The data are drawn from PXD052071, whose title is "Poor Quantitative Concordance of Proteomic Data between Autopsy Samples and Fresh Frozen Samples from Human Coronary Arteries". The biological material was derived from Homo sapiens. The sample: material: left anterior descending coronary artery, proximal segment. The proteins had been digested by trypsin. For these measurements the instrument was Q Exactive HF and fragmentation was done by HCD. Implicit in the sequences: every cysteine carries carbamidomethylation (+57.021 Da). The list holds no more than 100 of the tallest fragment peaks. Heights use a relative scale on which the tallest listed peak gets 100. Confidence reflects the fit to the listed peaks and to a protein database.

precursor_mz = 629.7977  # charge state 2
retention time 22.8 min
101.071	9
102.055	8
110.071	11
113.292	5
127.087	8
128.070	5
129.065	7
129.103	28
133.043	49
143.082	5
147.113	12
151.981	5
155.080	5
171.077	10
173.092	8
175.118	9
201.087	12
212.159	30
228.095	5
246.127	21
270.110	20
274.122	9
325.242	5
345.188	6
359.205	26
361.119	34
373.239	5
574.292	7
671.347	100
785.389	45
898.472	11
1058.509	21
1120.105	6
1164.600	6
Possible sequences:
  AECLNPSQPSR [0.99]
Modifications: only the fixed ones | Elemental formula: C50H83N17O19S | Explained intensity: 67% | From protein: Nidogen-1 (NID1, P14543) | Residues: 1133-1143 | Species: Homo sapiens
Assigned peaks:
101.071	Q immonium
102.055	E immonium
133.043	C(cam) immonium
173.092	a2
175.118	y1
201.087	b2
246.127	internal CL-CO
274.122	internal CL
359.205	y3
361.119	b3
574.292	y5
671.347	y6
785.389	y7
898.472	y8
1058.509	y9